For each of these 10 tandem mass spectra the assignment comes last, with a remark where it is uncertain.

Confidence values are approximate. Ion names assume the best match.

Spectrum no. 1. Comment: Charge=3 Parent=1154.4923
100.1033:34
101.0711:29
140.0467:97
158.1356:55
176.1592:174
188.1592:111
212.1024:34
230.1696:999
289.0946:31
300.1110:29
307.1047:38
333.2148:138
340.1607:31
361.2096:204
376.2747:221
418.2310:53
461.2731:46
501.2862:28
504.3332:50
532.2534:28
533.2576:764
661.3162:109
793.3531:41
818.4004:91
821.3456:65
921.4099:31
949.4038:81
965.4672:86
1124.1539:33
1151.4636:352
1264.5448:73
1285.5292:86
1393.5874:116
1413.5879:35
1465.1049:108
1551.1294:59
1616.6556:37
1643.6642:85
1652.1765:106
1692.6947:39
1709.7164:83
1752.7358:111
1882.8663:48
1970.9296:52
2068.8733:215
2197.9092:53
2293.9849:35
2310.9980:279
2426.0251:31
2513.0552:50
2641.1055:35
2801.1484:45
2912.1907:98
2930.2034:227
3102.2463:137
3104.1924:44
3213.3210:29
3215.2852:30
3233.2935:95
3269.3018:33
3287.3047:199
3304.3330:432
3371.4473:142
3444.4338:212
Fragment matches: 101.0711 Q immonium; 212.1024 int PN; 230.1696 intact tag; 289.0946 int QC(cam); 333.2148 a1; 340.1607 int PNQ; 361.2096 b1; 376.2747 y1; 418.2310 b2; 504.3332 y2; 533.2576 b3; 661.3162 b4; 793.3531 a5; 818.4004 y5; 821.3456 b5; 921.4099 a6; 949.4038 b6; 965.4672 y6; 1151.4636 b8; 1264.5448 b9; 1285.5292 y8; 1393.5874 b10; 1413.5879 y9; 1465.1049 y21^2; 1551.1294 y23^2; 1692.6947 b12-NH3; 1709.7164 b12; 1752.7358 y12; 2068.8733 y14; 2197.9092 y15; 2293.9849 y16-NH3; 2310.9980 y16; 2426.0251 y17; 2513.0552 y18; 2641.1055 y19; 2801.1484 y20; 2912.1907 y21-NH3
Candidate sequences: {"(tmt)-MGDQC(cam)QSDIEC(cam)RPNQQC(cam)C(cam)FN(-nh3)GC(cam)QK(tmt)": 0.70}

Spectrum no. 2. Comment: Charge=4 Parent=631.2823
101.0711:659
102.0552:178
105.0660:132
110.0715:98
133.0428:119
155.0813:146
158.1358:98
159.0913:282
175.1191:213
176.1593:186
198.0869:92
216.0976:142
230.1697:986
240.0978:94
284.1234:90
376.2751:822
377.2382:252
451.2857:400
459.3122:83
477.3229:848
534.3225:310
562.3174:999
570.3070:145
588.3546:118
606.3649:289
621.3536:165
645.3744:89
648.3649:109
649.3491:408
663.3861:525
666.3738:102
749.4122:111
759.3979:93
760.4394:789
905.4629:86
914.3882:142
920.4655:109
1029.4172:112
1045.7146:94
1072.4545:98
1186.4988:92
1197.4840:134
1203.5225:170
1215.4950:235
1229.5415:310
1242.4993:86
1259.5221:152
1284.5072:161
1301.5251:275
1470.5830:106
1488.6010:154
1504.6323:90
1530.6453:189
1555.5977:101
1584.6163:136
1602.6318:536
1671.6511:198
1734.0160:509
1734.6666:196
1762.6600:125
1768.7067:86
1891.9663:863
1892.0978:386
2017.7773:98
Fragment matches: 101.0711 Q immonium; 102.0552 E immonium; 133.0428 C(cam) immonium; 155.0813 int PG; 159.0913 W immonium; 198.0869 int QS-H2O; 216.0976 int QS; 230.1697 intact tag; 284.1234 int PGE; 376.2751 y1; 377.2382 b1; 459.3122 y2-H2O; 477.3229 y2; 534.3225 a3; 562.3174 b3; 588.3546 y3-H2O; 606.3649 y3; 621.3536 a4; 645.3744 y4-H2O; 649.3491 b4; 663.3861 y4; 759.3979 b5-H2O; 760.4394 y5; 905.4629 b6; 920.4655 y6; 1072.4545 b7; 1186.4988 b8; 1284.5072 b9-NH3; 1301.5251 b9; 1470.5830 b10-NH3; 1584.6163 b11-H2O; 1602.6318 b11; 1734.6666 a12; 1762.6600 b12
Candidate sequences: {"(tmt)-FGQSQQENDWDC(cam)PGETK(tmt) + a potassium ion in place of a proton (+37.956 Da) (site open)": 0.90}

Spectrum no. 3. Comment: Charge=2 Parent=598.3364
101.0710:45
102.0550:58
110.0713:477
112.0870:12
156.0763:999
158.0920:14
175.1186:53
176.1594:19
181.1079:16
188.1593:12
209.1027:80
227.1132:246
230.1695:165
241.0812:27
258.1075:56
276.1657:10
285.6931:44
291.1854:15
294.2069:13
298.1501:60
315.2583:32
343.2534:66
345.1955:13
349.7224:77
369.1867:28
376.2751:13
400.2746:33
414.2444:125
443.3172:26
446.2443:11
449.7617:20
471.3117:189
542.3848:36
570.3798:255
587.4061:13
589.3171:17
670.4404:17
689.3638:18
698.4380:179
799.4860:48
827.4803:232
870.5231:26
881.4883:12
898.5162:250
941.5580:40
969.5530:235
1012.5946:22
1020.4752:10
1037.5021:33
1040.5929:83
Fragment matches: 101.0710 Q immonium; 102.0550 E immonium; 110.0713 H immonium; 156.0763 y1; 209.1027 y2-H2O; 227.1132 y2; 230.1695 intact tag; 258.1075 int QE; 298.1501 y3; 315.2583 a1; 343.2534 b1; 369.1867 y4; 400.2746 b2; 443.3172 a3; 471.3117 b3; 542.3848 a4; 570.3798 b4; 670.4404 a5; 698.4380 b5; 799.4860 a6; 827.4803 b6; 870.5231 a7; 881.4883 b7-NH3; 898.5162 b7; 941.5580 a8; 969.5530 b8; 1012.5946 a9; 1040.5929 b9
Candidate sequences: {"(tmt)-IGAVQEAAAH": 0.99}
Backbone bonds with an ion: 9 of 9 | Cleavage: one end was not made by the enzyme

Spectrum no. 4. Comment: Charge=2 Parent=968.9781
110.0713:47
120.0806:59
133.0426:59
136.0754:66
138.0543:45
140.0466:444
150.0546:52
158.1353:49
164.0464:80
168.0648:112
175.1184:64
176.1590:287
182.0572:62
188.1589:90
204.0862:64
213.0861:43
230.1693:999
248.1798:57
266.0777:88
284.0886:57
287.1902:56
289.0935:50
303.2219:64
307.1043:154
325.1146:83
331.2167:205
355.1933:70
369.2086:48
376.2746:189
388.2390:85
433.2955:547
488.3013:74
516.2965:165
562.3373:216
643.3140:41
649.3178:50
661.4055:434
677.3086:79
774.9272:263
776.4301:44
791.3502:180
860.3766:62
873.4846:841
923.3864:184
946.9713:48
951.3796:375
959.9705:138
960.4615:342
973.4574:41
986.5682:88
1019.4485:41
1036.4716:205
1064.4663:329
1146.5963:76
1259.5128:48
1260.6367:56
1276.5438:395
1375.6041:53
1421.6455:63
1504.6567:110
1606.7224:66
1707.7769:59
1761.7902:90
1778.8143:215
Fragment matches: 133.0426 C(cam) immonium; 213.0861 int PD; 230.1693 intact tag; 289.0935 int QC(cam); 303.2219 a1; 331.2167 b1; 376.2746 y1; 388.2390 b2; 433.2955 y2; 488.3013 a3; 516.2965 b3; 562.3373 y3; 661.4055 y4; 776.4301 y5; 791.3502 b5; 873.4846 y6; 923.3864 a6; 951.3796 b6; 959.9705 prec-H2O^2; 960.4615 prec-NH3^2; 986.5682 y7; 1036.4716 a7; 1064.4663 b7; 1146.5963 y8; 1259.5128 b9-NH3; 1276.5438 b9; 1375.6041 b10; 1421.6455 y10; 1504.6567 b11; 1606.7224 y12
Candidate sequences: {"(tmt)-TGQC(cam)N(deam)C(cam)LPDVEGK(tmt)": 0.80, "(tmt)-TGQ(deam)C(cam)NC(cam)LPDVEGK(tmt)": 0.15}
The doubt is over which residue is modified.

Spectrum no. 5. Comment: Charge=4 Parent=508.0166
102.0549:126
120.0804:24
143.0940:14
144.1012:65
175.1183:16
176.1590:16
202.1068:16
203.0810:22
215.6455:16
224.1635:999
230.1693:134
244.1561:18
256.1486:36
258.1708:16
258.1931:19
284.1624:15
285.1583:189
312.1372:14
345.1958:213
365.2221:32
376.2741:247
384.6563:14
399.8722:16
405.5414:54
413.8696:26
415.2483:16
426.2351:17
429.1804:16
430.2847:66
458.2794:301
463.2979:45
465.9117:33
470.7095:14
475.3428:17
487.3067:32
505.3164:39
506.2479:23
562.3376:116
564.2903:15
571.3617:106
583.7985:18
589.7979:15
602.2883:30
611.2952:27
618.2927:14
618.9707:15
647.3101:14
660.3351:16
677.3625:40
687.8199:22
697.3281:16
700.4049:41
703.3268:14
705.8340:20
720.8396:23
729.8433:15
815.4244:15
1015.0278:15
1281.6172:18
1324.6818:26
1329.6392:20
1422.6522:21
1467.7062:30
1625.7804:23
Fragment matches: none
Candidate sequences: no peptide assigned

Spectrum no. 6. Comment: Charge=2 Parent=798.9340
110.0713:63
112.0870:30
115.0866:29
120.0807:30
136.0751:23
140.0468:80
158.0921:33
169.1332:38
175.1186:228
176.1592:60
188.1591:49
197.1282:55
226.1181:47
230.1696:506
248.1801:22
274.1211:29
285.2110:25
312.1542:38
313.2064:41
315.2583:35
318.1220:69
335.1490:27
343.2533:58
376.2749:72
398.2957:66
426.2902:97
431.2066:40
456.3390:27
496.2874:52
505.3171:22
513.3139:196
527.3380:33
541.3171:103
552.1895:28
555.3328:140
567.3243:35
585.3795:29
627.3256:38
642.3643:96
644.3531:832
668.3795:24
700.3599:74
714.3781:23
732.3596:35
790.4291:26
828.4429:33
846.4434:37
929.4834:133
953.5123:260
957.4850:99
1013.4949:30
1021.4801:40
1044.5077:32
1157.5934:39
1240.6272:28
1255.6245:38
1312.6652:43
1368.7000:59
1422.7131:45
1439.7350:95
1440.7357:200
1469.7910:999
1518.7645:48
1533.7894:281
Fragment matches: 112.0870 R-NH3 immonium; 158.0921 y1-NH3; 175.1186 y1; 230.1696 intact tag; 312.1542 int PVD; 318.1220 y2-NH3; 335.1490 y2; 398.2957 a2; 426.2902 b2; 431.2066 y3-NH3; 527.3380 a3; 555.3328 b3; 627.3256 y5-NH3; 642.3643 b4; 644.3531 y5; 953.5123 b7
Candidate sequences: {"(tmt)-PVESPVDPVIC(cam)R": 0.99}
Backbone bonds with an ion: 6 of 11

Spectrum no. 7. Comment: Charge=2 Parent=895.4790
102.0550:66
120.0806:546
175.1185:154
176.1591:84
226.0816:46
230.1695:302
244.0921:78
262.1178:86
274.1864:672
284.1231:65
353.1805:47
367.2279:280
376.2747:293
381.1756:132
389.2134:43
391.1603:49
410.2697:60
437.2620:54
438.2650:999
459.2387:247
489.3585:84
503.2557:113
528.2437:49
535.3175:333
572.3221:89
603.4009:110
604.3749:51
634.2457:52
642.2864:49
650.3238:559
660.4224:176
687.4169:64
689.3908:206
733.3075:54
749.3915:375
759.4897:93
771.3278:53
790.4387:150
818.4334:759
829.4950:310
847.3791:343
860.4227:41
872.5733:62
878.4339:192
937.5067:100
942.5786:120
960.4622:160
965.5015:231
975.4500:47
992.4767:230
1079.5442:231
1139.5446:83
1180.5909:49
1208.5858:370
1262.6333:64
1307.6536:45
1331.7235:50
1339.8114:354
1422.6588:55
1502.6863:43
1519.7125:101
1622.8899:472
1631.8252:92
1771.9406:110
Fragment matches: 102.0550 E immonium; 230.1695 intact tag; 376.2747 y1; 459.2387 b2; 489.3585 y2; 572.3221 b3; 603.4009 y3; 829.4950 y5; 847.3791 b5; 942.5786 y6; 960.4622 b6
Candidate sequences: {"(tmt)-NDIC(cam)DIPENIK(tmt) isolated at M+1": 0.90}
Backbone bonds with an ion: 7 of 10

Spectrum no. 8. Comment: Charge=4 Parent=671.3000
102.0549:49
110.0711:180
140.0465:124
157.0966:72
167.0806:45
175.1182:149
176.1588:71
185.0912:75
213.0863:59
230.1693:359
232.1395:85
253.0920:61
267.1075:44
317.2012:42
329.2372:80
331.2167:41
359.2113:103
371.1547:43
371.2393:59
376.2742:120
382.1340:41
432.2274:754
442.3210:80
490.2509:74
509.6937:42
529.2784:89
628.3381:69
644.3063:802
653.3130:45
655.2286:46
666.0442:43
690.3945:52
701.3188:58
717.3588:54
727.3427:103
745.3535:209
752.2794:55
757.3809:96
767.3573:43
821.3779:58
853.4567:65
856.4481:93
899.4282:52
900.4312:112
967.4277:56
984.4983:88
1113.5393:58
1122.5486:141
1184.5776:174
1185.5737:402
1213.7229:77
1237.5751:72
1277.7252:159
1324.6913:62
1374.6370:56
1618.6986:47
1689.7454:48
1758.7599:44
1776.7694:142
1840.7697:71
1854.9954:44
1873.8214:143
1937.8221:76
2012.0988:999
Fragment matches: 102.0549 E immonium; 110.0711 H immonium; 175.1182 y1; 230.1693 intact tag; 317.2012 b1; 371.1547 int PSAD; 371.2393 y3-CH4SO; 382.1340 int DEH; 432.2274 b2; 529.2784 b3; 628.3381 y5-CH4SO; 644.3063 b4; 717.3588 a5; 727.3427 b5-H2O; 745.3535 b5; 757.3809 y6-CH4SO; 821.3779 y6; 856.4481 y7-CH4SO; 1122.5486 y9-CH4SO; 1237.5751 y10-CH4SO; 1374.6370 y11-CH4SO; 1618.6986 y13-CH4SO; 1689.7454 y14-CH4SO; 1776.7694 y15-CH4SO; 1840.7697 y15; 1873.8214 y16-CH4SO; 1937.8221 y16
Candidate sequences: {"(tmt)-SDPDTPSADEHDHEVEQELM(ox)R": 0.90}
Backbone bonds with an ion: 8 of 20 | Cleavage: one end was not made by the enzyme

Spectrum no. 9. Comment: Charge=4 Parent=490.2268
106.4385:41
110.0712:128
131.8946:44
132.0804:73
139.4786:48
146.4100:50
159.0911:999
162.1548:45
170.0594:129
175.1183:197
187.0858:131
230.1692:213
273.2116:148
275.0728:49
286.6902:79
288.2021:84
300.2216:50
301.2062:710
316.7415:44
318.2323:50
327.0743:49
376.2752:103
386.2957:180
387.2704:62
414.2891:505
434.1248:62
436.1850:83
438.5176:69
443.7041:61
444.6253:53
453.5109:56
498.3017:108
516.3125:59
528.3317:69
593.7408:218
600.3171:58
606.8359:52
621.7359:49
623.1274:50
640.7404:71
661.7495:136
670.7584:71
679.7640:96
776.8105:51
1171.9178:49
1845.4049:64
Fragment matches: 159.0911 W immonium; 175.1183 y1; 230.1692 intact tag; 273.2116 a1; 288.2021 y2; 301.2062 b1; 386.2957 a2; 387.2704 y3; 414.2891 b2; 436.1850 y7^2; 498.3017 y4-H2O; 516.3125 y4; 593.7408 y10^2; 670.7584 y12-H2O^2; 679.7640 y12^2
Candidate sequences: {"(tmt)-AIWGDGEEMGEEVLR and a calcium ion in place of two protons (+37.947 Da), position not fixed by the fragments": 0.90}

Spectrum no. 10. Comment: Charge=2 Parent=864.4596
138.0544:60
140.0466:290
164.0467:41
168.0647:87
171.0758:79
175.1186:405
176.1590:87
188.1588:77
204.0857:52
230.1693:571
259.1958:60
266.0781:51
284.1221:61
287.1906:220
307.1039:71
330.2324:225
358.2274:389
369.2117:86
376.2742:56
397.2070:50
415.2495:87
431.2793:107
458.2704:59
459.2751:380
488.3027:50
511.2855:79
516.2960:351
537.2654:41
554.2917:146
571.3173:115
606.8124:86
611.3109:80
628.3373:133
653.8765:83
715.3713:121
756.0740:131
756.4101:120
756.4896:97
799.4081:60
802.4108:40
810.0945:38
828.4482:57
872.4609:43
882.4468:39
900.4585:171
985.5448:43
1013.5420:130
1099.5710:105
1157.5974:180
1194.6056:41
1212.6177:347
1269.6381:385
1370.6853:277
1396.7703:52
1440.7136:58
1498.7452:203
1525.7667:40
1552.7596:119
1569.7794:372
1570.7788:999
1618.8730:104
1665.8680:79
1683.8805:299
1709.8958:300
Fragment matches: 171.0758 int GP(ox); 175.1186 y1; 230.1693 intact tag; 259.1958 a1; 284.1221 int GP(ox)P(ox); 287.1906 b1; 330.2324 a2; 358.2274 b2; 397.2070 int P(ox)P(ox)GI; 431.2793 a3; 458.2704 y4; 459.2751 b3; 488.3027 a4; 516.2960 b4; 554.2917 y5-NH3; 571.3173 y5; 606.8124 y12^2; 611.3109 y6-NH3; 628.3373 y6; 715.3713 y7; 799.4081 b7; 828.4482 y8; 872.4609 a8; 882.4468 b8-H2O; 900.4585 b8; 985.5448 a9; 1013.5420 b9; 1099.5710 y11; 1157.5974 b11; 1194.6056 y12-H2O; 1212.6177 y12; 1269.6381 y13; 1370.6853 y14; 1440.7136 b14
Candidate sequences: {"(tmt)-GATGP(ox)P(ox)GTISGP(ox)P(ox)GIR": 0.75}

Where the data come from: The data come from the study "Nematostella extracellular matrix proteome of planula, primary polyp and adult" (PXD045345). The sample under study is from Nematostella vectensis. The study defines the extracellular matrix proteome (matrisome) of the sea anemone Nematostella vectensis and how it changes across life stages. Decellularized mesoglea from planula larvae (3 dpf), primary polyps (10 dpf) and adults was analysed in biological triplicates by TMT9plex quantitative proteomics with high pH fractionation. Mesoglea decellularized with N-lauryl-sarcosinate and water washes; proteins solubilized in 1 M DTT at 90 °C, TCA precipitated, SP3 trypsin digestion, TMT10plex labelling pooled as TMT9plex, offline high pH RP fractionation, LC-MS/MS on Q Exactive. enzyme=trypsin. MS used: Q Exactive.